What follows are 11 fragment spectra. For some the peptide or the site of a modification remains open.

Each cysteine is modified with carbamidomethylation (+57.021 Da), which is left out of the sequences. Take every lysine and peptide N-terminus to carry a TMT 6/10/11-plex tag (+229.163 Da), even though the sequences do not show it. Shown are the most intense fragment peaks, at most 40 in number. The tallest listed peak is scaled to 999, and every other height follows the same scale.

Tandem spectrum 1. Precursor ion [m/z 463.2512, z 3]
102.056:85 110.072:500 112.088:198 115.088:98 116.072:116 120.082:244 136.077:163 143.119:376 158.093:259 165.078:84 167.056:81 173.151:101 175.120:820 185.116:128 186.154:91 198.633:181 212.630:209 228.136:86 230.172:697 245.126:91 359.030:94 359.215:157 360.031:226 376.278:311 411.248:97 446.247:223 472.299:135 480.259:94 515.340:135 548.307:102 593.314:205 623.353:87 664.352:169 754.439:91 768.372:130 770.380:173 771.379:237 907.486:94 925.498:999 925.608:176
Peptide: no reliable match

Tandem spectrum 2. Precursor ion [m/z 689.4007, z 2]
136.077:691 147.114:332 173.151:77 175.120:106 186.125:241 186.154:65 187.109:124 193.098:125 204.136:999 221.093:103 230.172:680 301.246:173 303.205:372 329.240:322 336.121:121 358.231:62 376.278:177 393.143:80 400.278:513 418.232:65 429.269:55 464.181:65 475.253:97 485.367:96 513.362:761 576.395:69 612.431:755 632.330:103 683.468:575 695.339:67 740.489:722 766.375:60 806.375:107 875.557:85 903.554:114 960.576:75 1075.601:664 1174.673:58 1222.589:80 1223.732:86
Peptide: VRDFRGVSGR - 45%
Peaks accounted for:
136.077 691 ?
147.114 332 ?
173.151 77 ?
175.120 106 y(1)
186.125 241 ?
186.154 65 ?
187.109 124 ?
193.098 125 ?
204.136 999 ?
221.093 103 ?
230.172 680 whole tag
301.246 173 a(1)
303.205 372 ?
329.240 322 b(1)
336.121 121 ?
358.231 62 ?
376.278 177 ?
393.143 80 ?
400.278 513 ?
418.232 65 ?
429.269 55 ?
464.181 65 ?
475.253 97 y(5)
485.367 96 ?
513.362 761 ?
576.395 69 ?
612.431 755 ?
632.330 103 ?
683.468 575 ?
695.339 67 ?
740.489 722 ?
766.375 60 ?
806.375 107 ?
875.557 85 ?
903.554 114 b(5)
960.576 75 b(6)
1075.601 664 ?
1174.673 58 ?
1222.589 80 ?
1223.732 86 ?

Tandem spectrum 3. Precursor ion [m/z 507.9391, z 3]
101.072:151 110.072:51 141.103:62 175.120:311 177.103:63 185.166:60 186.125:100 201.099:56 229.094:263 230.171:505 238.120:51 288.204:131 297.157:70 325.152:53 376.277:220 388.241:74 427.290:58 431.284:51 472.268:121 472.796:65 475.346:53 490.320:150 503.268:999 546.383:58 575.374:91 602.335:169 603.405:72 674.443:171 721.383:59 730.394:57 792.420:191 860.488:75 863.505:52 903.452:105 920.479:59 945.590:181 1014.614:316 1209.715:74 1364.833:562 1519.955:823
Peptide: unknown

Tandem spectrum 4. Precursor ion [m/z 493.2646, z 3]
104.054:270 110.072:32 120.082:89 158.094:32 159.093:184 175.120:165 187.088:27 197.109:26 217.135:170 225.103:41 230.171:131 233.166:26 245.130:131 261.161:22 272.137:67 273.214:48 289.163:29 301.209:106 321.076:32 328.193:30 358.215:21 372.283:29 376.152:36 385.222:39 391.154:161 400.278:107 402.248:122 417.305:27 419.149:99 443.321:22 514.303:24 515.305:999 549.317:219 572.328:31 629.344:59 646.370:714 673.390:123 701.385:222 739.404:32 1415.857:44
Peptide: no confident match

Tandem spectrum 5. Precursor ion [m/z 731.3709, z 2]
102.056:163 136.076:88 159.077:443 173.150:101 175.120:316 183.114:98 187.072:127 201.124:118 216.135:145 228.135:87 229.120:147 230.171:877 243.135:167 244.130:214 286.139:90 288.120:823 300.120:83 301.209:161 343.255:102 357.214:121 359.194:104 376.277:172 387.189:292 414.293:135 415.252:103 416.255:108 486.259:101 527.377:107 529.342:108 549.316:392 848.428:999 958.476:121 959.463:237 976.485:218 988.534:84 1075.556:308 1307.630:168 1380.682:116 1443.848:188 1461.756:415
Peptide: no reliable match

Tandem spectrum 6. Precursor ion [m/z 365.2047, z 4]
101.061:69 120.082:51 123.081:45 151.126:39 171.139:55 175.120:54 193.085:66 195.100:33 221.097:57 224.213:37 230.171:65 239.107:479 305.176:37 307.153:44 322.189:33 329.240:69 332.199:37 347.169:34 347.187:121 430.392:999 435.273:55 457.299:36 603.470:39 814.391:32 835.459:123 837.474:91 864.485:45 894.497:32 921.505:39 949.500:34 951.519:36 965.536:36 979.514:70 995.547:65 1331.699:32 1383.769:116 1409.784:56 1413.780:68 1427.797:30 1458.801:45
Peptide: no confident match

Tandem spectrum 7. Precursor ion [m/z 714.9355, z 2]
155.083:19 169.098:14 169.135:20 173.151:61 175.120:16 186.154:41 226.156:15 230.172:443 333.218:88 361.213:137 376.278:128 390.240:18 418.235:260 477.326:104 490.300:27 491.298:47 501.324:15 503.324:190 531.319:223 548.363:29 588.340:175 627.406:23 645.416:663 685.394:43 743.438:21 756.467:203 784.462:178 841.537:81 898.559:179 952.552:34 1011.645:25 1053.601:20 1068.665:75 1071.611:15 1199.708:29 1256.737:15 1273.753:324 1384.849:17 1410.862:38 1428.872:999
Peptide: unassigned

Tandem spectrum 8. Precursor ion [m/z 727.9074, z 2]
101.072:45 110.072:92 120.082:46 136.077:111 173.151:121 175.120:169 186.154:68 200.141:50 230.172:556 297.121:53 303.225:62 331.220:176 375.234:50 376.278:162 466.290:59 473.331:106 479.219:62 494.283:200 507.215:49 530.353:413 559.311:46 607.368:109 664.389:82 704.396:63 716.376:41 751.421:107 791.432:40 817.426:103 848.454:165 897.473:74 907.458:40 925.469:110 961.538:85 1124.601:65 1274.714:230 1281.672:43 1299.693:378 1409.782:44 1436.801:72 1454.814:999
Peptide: no reliable match

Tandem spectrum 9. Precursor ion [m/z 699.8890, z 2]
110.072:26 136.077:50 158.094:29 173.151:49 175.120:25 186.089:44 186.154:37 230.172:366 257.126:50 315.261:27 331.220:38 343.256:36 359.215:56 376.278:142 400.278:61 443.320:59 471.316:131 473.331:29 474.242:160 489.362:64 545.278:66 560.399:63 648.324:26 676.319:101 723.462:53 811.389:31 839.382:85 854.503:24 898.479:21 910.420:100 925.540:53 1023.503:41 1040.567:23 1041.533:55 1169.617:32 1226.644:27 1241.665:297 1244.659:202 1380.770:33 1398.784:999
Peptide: not identified

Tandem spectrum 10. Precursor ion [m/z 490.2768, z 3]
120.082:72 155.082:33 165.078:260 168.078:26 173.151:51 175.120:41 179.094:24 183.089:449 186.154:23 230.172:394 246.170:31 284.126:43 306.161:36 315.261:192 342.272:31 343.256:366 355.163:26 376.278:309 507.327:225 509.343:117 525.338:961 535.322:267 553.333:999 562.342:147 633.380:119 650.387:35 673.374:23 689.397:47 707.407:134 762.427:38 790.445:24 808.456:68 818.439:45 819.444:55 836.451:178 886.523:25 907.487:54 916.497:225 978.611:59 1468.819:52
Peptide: LGDGTYAWK - 45%
Peaks accounted for:
120.082 72 ?
155.082 33 ?
165.078 260 ?
168.078 26 ?
173.151 51 ?
175.120 41 ?
179.094 24 ?
183.089 449 ?
186.154 23 ?
230.172 394 whole tag
246.170 31 ?
284.126 43 ?
306.161 36 ?
315.261 192 a(1)
342.272 31 ?
343.256 366 b(1)
355.163 26 ?
376.278 309 y(1)
507.327 225 ?
509.343 117 ?
525.338 961 ?
535.322 267 ?
553.333 999 ?
562.342 147 ?
633.380 119 y(3)
650.387 35 ?
673.374 23 b(5)
689.397 47 ?
707.407 134 ?
762.427 38 ?
790.445 24 ?
808.456 68 ?
818.439 45 b(6)-H2O
819.444 55 ?
836.451 178 b(6)
886.523 25 ?
907.487 54 b(7)
916.497 225 ?
978.611 59 ?
1468.819 52 precursor

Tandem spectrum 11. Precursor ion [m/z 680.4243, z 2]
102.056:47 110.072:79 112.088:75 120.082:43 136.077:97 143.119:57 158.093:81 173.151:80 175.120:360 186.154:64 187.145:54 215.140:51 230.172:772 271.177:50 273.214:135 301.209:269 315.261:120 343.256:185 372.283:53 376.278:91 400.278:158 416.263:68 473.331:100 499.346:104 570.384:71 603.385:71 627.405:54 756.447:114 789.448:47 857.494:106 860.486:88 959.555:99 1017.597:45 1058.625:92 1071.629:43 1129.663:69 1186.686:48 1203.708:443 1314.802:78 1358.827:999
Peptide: no peptide assigned

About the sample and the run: Sample from Cupriavidus necator H16. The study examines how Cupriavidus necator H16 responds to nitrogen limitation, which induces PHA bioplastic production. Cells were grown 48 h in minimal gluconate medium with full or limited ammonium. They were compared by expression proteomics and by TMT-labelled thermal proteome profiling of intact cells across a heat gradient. Protein digestion was performed with trypsin. Instrument | Q Exactive. Fragment m/z values are singly charged equivalents where a charge could be assigned, and as recorded otherwise.